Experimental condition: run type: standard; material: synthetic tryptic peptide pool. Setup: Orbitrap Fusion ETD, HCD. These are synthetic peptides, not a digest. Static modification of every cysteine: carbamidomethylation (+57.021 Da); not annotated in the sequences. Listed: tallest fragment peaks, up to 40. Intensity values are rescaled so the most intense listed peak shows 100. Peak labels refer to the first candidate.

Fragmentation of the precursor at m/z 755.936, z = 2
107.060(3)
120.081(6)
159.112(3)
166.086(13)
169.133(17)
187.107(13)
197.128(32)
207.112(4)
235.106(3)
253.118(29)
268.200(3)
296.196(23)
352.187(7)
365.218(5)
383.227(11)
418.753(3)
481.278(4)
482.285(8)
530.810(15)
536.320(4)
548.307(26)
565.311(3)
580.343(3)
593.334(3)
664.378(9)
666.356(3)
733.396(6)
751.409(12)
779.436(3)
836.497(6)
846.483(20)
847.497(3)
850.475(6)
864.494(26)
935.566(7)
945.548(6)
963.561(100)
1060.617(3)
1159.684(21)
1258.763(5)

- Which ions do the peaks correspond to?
    166.086 y1 +F
  253.118 y2 +S
  352.187 y3 +V
  548.307 y5 +PV
  847.497 y8 +SLV
  536.320 b5
  664.378 b7 +GA
  751.409 b8 +S
  864.494 b9 +L
  963.561 b10 +V
  482.285 b10++
  1060.617 b11 +P
  530.810 b11++
  1159.684 b12 +V
  580.343 b12++
  1258.763 b13 +V
  235.106 y2-H2O
  733.396 b8-H2O
  846.483 b9-H2O
  945.548 b10-H2O
  836.497 a9
  935.566 a10
  159.112 internal-VS-CO
  169.133 internal-VP-CO
  187.107 internal-VS
  197.128 internal-VP
  296.196 internal-VPV
  383.227 internal-PVVS
  120.081 Imm-F

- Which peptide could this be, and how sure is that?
  * IALTHGASLVPVVSF: almost certain

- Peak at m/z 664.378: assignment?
  m/z 664.378 is identified as b7, representing the first 7 residues (IALTHGA), charge 1+.

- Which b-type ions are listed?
  b5, b7, b8, b9, b10, b11, b12 and b13.